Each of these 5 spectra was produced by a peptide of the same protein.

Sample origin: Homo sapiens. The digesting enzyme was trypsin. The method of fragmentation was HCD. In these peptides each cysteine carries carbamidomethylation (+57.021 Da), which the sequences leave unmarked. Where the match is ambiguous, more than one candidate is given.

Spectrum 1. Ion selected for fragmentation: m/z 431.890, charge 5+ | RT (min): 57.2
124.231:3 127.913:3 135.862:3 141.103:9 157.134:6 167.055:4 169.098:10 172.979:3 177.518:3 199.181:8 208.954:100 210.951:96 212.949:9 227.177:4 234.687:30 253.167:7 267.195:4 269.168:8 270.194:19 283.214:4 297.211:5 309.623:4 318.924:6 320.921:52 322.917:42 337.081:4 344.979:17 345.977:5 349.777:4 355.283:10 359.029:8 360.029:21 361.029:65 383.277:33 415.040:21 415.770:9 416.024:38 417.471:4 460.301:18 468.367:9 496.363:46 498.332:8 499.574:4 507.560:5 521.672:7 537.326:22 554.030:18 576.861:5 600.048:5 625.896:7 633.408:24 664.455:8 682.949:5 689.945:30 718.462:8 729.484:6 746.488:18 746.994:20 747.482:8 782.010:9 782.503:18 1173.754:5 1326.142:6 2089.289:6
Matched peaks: 537.326 y(4) | 269.168 y(4)++ | 576.861 y(9)++ | 633.408 y(10)++ +I | 689.945 y(11)++ +L | 460.301 y(11)+++ | 746.488 y(12)++ +L | 782.010 y(13)++ +A | 521.672 y(13)+++ | 554.030 y(14)+++ +P | 270.194 b(2) +LR | 383.277 b(3) +L | 496.363 b(4) +L | 297.211 b(5)++ +P | 664.455 b(6) +A | 253.167 b(2)-NH3 | 355.283 a(3) | 468.367 a(4) | 746.994 y(12)++ isotope
Proposed peptide: LRLLPALLILRAFKPHRK, secure, 99%

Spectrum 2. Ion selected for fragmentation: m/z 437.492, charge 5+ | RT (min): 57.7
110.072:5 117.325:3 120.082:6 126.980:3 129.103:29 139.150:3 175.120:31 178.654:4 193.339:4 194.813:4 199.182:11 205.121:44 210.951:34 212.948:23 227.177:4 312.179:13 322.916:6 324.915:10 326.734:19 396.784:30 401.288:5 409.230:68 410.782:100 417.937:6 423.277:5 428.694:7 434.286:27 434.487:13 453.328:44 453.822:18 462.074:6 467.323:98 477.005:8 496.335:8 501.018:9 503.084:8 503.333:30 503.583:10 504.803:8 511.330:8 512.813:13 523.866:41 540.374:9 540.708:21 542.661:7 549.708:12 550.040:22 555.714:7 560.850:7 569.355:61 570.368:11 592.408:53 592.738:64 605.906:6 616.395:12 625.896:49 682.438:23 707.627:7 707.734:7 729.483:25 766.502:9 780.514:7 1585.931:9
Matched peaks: 175.120 y(1) +R | 312.179 y(2) +H | 409.230 y(3) +P | 205.121 y(3)++ | 512.813 y(8)++ | 569.355 y(9)++ +I | 625.896 y(10)++ +L | 682.438 y(11)++ +L | 511.330 y(13)+++ +PA | 326.734 b(5)++ | 410.782 b(7)++ +PA | 467.323 b(8)++ +L | 523.866 b(9)++ +L | 477.005 b(12)+++ +ILR | 549.708 b(14)+++ +AF | 592.408 b(15)+++ +K | 560.850 y(9)-NH3++ | 199.182 int. LL-CO | 227.177 int. LL | 110.072 imm(H) | 120.082 imm(F) | 550.040 b(14)+++ isotope | 592.738 b(15)+++ isotope
Proposed peptide: RLRLLPALLILRAFKPHR, secure, 99%

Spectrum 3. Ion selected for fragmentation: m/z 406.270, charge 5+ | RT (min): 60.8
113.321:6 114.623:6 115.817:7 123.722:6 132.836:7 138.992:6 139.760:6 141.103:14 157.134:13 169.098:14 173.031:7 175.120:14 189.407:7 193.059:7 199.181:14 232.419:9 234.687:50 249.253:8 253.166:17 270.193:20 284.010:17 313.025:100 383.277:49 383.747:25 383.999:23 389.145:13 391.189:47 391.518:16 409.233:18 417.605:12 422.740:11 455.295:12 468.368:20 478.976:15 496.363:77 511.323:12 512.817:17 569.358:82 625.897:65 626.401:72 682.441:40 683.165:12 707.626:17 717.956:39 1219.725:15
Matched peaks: 175.120 y(1) +R | 409.233 y(3) +PH | 512.817 y(8)++ | 569.358 y(9)++ +I | 625.897 y(10)++ +L | 417.605 y(10)+++ | 682.441 y(11)++ +L | 455.295 y(11)+++ | 717.956 y(12)++ +A | 478.976 y(12)+++ | 511.323 y(13)+++ +P | 270.193 b(2) +LR | 383.277 b(3) +L | 496.363 b(4) +L | 253.166 b(2)-NH3 | 468.368 a(4) | 141.103 int. PA-CO | 169.098 int. PA | 626.401 y(10)++ isotope
Proposed peptide: LRLLPALLILRAFKPHR, secure, 99%

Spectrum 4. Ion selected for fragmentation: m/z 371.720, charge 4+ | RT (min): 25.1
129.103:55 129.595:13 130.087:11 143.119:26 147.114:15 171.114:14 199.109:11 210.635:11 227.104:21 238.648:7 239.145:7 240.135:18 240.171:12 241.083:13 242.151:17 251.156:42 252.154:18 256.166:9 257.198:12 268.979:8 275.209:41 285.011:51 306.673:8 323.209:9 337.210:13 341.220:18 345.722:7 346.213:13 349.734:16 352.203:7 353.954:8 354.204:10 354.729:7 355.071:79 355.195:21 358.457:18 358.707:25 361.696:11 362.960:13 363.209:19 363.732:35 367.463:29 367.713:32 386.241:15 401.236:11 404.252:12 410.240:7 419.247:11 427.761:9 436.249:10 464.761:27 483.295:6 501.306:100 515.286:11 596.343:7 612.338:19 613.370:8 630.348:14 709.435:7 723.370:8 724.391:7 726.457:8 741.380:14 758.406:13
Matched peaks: 147.114 y(1) +K | 275.209 y(2) +K | 404.252 y(3) +E | 501.306 y(4) +P | 251.156 y(4)++ | 630.348 y(5) +E | 758.406 y(6) +Q | 436.249 y(7)++ +L | 464.761 y(8)++ +G | 515.286 y(9)++ +T | 257.198 b(2) +KK | 129.103 b(2)++ | 613.370 b(6) | 726.457 b(7) +L | 363.732 b(7)++ | 427.761 b(8)++ +Q | 130.087 y(1)-NH3 | 129.595 y(2)-NH3++ | 386.241 y(3)-H2O | 483.295 y(4)-H2O | 242.151 y(4)-H2O++ | 612.338 y(5)-H2O | 306.673 y(5)-H2O++ | 741.380 y(6)-NH3 | 240.171 b(2)-NH3 | 596.343 b(6)-NH3 | 354.729 b(7)-H2O++ | 419.247 b(8)-NH3++ | 367.463 p-NH3++++ | 143.119 int. GL-CO | 171.114 int. GL | 199.109 int. PT | 227.104 int. EP | 367.713 p-NH3++++ isotope
Proposed peptide: KKPTTGLQEPEKK, secure, 99%

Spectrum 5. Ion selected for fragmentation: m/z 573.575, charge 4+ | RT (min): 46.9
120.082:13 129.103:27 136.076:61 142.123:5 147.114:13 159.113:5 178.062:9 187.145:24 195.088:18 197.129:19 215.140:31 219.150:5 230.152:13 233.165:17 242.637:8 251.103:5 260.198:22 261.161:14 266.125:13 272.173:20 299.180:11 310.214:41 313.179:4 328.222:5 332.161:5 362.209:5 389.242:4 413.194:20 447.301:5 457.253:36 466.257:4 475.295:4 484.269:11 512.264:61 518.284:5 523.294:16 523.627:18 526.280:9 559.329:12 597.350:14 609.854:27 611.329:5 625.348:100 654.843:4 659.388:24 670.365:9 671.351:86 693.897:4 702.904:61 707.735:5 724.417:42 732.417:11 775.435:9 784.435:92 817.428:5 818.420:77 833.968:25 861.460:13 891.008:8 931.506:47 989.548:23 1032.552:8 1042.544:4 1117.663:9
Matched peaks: 147.114 y(1) +K | 260.198 y(2) +L | 389.242 y(3) +E | 518.284 y(4) +E | 732.417 y(6) +TL | 861.460 y(7) +E | 989.548 y(8) +K | 559.329 y(9)++ +K | 609.854 y(10)++ +T | 659.388 y(11)++ +V | 702.904 y(12)++ +S | 784.435 y(13)++ +Y | 523.294 y(13)+++ | 833.968 y(14)++ +V | 195.088 b(2) +GH | 266.125 b(3) +A | 413.194 b(4) +F | 512.264 b(5) +V | 625.348 b(6) +L | 313.179 b(6)++ | 724.417 b(7) +V | 129.103 y(1)-H2O | 693.897 y(12)-H2O++ | 775.435 y(13)-H2O++ | 484.269 a(5) | 597.350 a(6) | 187.145 int. TL-CO | 197.129 int. TL-H2O | 215.140 int. TL | 230.152 int. TK | 251.103 int. YS | 475.295 int. VLVY | 120.082 imm(F) | 136.076 imm(Y) | 523.627 y(13)+++ isotope
Proposed peptide: GHAFVLVYSVTKKETLEELK, secure, 99%

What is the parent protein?
GTP-binding protein Di-Ras3 (DIRAS3, O95661).

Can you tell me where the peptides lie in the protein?
RLRLLPALLILRAFKPHR (16-33), LRLLPALLILRAFKPHR (17-33), LRLLPALLILRAFKPHRK (17-34), GHAFVLVYSVTKKETLEELK (109-128), KKPTTGLQEPEKK (200-212).

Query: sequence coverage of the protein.
Out of 229 residues, 52; that is 23%.